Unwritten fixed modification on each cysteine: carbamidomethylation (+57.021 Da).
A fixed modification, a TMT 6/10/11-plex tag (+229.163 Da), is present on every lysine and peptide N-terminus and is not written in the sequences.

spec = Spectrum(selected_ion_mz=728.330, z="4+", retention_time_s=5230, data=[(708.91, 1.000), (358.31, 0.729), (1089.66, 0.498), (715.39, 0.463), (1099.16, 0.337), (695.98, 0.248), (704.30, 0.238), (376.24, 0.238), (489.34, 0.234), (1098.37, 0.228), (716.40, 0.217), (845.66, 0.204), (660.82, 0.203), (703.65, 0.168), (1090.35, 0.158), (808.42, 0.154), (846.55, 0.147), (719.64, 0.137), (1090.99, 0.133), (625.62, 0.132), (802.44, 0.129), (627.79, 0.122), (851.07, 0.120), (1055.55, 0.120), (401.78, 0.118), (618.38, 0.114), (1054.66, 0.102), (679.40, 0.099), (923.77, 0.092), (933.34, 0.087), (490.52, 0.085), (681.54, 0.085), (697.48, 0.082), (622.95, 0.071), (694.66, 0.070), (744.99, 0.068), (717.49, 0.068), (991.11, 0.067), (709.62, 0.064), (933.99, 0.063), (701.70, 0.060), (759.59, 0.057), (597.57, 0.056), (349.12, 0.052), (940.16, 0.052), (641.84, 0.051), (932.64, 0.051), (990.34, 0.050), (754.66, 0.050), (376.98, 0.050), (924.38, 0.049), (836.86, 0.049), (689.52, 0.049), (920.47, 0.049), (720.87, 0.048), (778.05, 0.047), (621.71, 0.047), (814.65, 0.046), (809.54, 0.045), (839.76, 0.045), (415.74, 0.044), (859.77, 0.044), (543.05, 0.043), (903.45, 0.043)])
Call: RHSWHDEDDET(+79.97)FDESPELK (strong, 85%) / RHSWHDEDDETFDES(+79.97)PELK (very weak, 10%)
Positional isomers that this scan does not fully resolve.
Modifications: phosphorylation on T11
Formula: C117[13C]8H183N30[15N]2O46P
Monoisotopic mass: 2909.2911 Da
Cleavages seen: 6 of 18
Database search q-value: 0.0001
Organism: Mus musculus
Precursor neutral mass: 2909.291 Da
Order not shown by the fragments: R1-D13
Identified fragments (best match): 376.24 is y1, 401.78 is y5^2, 489.34 is y2, 490.52 is y2 M+1, 618.38 is y3, 660.82 is b13^3, 697.48 is y4-18, 715.39 is y4, 716.40 is y4 M+1, 802.44 is y5, 933.34 is b5 or b12^2, 990.34 is b13^2, 1089.66 is b15-18^2, 1098.37 is b15^2 or b16-98^2

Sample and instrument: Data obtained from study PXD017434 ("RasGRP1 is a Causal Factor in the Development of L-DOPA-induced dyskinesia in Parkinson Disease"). Sample: Mus musculus. Protease for the digest: trypsin. Setup: Orbitrap Fusion, CID. The fragment scans are low resolution (about ±0.5 m/z).